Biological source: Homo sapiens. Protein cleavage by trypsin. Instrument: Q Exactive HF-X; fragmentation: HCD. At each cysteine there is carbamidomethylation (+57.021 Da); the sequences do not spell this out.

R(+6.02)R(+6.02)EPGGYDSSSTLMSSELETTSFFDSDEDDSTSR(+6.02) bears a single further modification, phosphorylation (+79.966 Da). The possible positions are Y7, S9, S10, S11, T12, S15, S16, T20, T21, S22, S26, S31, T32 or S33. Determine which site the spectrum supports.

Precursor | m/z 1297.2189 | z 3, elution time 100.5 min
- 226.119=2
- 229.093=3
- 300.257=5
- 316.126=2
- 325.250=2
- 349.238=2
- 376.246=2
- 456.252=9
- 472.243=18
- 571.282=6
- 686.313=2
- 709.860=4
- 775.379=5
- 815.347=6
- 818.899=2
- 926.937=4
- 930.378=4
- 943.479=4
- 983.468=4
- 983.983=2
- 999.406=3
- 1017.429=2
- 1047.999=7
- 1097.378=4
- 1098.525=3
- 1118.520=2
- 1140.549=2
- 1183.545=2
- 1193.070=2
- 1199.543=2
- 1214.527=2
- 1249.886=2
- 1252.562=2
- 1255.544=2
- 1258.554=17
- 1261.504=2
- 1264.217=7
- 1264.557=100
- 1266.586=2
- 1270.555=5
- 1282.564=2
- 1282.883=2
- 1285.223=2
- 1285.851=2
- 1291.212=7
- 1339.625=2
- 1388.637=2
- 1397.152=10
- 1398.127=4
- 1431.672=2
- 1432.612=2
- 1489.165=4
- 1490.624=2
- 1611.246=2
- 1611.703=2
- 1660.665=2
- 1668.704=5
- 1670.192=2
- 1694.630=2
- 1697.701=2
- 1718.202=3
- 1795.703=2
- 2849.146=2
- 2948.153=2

What is seen for y9 at 1097.378, b24^2 at 1339.625 and b25^2 at 1397.152 fits S26 and does not fit S22. Looking at y9 at 1097.378, b24^2 at 1339.625 and b25^2 at 1397.152, the match is with S26, not with T21. Looking at y4 at 456.252, y5 at 571.282 and y7 at 815.347, the match is with S26, not with S31. Site = S26; peptide = R(+6.02)R(+6.02)EPGGYDSSSTLMSSELETTSFFDS(+79.97)DEDDSTSR(+6.02).

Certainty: secure, 99%
Fragment annotation: b2 at 325.250, y4 at 456.252, b8^2 at 472.243, y5 at 571.282, y6 at 686.313, b13^2 at 709.860, b14^2 at 775.379, y7 at 815.347, b15^2 at 818.899, b17^2 at 926.937, y8 at 930.378, b8 at 943.479, b18^2 at 983.468, y9-H3PO4 at 999.406, b19^2 at 1047.999, y9 at 1097.378, b20^2 at 1098.525, b21-NH3^2 at 1140.549, b22-H2O^2 at 1183.545, y11-H3PO4 at 1261.504, precursor-H3PO4^3 at 1264.557, precursor-H2O^3 at 1291.212, b24^2 at 1339.625, b25-NH3^2 at 1388.637, b25^2 at 1397.152, b26-H3PO4^2 at 1431.672, b27-H3PO4^2 at 1489.165, b30-H3PO4^2 at 1668.704, y14 at 1694.630, y15-H3PO4 at 1697.701